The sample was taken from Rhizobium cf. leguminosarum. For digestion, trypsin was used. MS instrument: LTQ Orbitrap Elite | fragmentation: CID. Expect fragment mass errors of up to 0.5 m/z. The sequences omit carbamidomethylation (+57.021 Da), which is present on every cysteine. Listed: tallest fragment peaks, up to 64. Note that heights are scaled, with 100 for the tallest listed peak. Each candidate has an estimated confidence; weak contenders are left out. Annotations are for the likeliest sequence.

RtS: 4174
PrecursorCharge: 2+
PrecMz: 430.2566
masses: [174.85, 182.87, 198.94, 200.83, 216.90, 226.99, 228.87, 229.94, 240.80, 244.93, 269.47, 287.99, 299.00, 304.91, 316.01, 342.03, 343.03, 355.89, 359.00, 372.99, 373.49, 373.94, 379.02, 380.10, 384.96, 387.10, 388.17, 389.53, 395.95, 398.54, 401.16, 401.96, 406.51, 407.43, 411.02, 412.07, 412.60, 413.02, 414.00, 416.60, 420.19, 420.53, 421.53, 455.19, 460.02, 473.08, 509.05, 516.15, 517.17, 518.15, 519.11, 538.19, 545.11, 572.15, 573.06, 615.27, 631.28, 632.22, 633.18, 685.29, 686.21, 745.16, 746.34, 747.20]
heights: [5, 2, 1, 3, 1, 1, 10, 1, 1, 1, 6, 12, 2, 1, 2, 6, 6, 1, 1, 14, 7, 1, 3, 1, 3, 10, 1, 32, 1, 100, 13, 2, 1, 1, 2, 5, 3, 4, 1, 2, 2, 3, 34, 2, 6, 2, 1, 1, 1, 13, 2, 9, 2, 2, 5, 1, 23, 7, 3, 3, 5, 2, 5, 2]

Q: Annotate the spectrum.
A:
174.85	y1
200.83	a2
228.87	b2
287.99	y2
342.03	b3
387.10	y3
388.17	y3 iso1
421.53	parent-H2O++
473.08	b4
518.15	y4
519.11	y4 iso1
631.28	y5
632.22	y5 iso1
685.29	b6
746.34	y6
747.20	y6 iso1

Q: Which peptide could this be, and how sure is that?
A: IDLMVLR (confidence 99%)

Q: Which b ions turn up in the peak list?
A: b2, b3, b4 and b6.